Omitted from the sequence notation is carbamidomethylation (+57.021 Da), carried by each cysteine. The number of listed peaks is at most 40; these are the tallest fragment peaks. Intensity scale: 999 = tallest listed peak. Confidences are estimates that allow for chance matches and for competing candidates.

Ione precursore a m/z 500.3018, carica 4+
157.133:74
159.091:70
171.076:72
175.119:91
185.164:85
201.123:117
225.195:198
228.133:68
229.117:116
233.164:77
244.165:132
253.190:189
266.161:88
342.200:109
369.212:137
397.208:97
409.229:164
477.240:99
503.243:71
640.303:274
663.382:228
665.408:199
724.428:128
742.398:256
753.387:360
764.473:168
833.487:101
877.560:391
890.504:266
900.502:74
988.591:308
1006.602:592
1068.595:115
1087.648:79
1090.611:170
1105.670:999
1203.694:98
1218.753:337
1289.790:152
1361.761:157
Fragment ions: {"724.428": "y13++", "900.502": "b8", "1068.595": "b10-H2O"}
Matches:
1. APIRLPDHVSIQVVVVQK	about even, 60%

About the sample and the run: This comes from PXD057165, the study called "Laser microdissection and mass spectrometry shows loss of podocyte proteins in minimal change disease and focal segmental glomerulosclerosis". The sample originates from Homo sapiens. Recorded for this sample: material: kidney glomeruli (laser-microdissected, FFPE biopsy); clinical group: membranous nephropathy. The proteins had been digested by trypsin. The mass spectrometer used for acquisition was Q Exactive.